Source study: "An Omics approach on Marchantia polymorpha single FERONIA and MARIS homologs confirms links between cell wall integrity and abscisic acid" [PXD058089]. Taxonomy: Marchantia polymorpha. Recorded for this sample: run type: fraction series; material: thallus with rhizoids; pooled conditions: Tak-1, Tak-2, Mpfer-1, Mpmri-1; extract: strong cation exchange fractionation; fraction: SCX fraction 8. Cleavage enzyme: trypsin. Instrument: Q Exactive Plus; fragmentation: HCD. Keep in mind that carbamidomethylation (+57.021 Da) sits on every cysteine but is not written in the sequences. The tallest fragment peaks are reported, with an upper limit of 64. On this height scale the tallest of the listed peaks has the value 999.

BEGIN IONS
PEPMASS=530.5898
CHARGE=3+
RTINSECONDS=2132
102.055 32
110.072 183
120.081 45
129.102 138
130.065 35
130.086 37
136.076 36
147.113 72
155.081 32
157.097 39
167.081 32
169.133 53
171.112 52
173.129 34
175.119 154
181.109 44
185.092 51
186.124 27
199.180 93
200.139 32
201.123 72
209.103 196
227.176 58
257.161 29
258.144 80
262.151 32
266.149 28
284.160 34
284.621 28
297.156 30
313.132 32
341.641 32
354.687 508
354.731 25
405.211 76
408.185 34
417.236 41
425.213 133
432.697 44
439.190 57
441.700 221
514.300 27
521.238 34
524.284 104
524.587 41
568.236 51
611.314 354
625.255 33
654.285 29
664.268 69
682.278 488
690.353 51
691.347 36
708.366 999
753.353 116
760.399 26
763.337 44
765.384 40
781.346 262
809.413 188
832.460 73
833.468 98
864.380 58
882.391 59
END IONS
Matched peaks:
- 175.12: y1 +R
- 262.15: y2 +S
- 425.21: y3 +Y
- 524.28: y4 +V
- 611.31: y5 +S
- 708.37: y6 +P
- 354.69: y6++
- 809.41: y7 +T
- 405.21: y7++
- 209.10: b2 +HA
- 439.19: b4 +TE
- 568.24: b5 +E
- 284.62: b5++
- 625.26: b6 +G
- 313.13: b6++
- 682.28: b7 +G
- 341.64: b7++
- 781.35: b8 +V
- 882.39: b9 +T
- 441.70: b9++
- 408.19: y3-NH3
- 297.16: y5-H2O++
- 690.35: y6-H2O
- 664.27: b7-H2O
- 763.34: b8-H2O
- 864.38: b9-H2O
- 432.70: b9-H2O++
- 181.11: a2
- 654.29: a7
- 753.35: a8
- 524.59: parent-H2O+++
- 129.10: int. GV-CO
- 157.10: int. GV
- 167.08: int. PS-H2O
- 173.13: int. VT-CO
- 185.09: int. PS
- 201.12: int. VT
- 258.14: int. GVT
- 266.15: int. PSV-H2O
- 284.16: int. PSV
- 102.06: immonium E
- 110.07: immonium H
- 136.08: immonium Y
Best hit: HATEEGGVTPSVYSR (prob. 0.99)
Modifications: none; Calculated monoisotopic mass: 1588.7481 Da; Precursor error: -0.4 ppm; Explained intensity: 85%; Bond coverage: 12 of 14; Taxon: Marchantia polymorpha; Observed mass: 1588.748 Da; Order taken from the database: H1-A2, T3-E4